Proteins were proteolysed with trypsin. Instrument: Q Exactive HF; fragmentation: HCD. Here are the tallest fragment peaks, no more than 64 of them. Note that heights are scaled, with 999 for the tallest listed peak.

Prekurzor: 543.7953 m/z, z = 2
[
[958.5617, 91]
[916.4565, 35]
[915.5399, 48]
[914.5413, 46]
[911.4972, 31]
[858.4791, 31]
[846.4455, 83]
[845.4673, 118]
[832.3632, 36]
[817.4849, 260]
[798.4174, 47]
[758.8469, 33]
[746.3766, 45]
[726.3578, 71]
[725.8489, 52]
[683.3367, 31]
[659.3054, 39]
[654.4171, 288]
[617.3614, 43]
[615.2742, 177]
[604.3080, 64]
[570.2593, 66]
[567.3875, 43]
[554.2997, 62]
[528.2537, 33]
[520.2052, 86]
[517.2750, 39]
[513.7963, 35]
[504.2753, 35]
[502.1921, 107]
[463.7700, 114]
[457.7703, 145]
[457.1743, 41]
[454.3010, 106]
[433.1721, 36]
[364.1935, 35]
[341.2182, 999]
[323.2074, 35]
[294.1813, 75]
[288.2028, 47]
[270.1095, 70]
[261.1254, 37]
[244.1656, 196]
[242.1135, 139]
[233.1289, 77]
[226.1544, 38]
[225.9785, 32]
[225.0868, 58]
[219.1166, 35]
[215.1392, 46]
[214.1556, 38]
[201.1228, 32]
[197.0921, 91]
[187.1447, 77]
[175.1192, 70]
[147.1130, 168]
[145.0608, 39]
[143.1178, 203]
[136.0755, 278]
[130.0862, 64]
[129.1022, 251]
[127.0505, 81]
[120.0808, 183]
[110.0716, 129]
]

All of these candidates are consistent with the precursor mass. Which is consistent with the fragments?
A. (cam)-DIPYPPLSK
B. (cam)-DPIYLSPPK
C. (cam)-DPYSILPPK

C fits best. b and y ion matches: 3 for A, 8 for B and 13 for C.

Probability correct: 0.85
Fragment matches: 129.10: y1-H2O, 130.09: y1-NH3, 136.08: imm(Y), 145.06: a1, 147.11: y1, 201.12: internal SI, 226.15: y2-H2O, 233.13: internal PY-CO, 242.11: a2, 244.17: y2, 261.13: internal PY, 270.11: b2, 323.21: y3-H2O, 341.22: y3, 433.17: b3, 454.30: y4, 457.77: y8++, 502.19: b4-H2O, 520.21: b4, 567.39: y5, 615.27: b5-H2O, 654.42: y6, 746.38: b6, 817.48: y7, 914.54: y8, 915.54: y8 isotope